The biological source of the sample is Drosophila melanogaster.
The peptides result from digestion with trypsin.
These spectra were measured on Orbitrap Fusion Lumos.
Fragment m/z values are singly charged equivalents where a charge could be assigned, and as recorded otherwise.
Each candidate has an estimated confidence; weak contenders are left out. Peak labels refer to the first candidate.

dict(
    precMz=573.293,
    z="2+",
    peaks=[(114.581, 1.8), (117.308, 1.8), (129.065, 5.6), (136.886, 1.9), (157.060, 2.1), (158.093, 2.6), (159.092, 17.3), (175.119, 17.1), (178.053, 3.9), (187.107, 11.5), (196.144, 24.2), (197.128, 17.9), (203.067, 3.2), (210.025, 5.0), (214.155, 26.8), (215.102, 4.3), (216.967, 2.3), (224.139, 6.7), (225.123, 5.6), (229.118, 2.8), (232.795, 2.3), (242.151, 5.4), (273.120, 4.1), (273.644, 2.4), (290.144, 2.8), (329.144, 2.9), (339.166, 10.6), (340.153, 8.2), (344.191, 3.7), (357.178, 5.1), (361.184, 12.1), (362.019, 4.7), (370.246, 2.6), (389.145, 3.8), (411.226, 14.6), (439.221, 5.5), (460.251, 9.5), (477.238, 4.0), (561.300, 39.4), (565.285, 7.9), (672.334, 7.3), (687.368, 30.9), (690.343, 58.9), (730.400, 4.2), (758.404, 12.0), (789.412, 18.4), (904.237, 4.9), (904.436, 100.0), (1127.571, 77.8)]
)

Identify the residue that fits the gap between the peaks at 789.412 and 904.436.
They sit 115.024 apart, and that matches aspartate (D) (residue mass 115.027).

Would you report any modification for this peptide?
No reportable modification.

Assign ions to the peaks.
175.12  y1 +R
290.14  y2 +D
361.18  y3 +A
460.25  y4 +V
561.30  y5 +T
690.34  y6 +E
789.41  y7 +V
904.44  y8 +D
242.15  b2 +QI
357.18  b3 +D
158.09  y1-NH3
273.12  y2-NH3
672.33  y6-H2O
224.14  b2-H2O
225.12  b2-NH3
339.17  b3-H2O
340.15  b3-NH3
439.22  b4-NH3
214.16  a2
187.11  internal DV-CO
215.10  internal DV
229.12  internal ID

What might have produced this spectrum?
QIDVETVADR - 0.99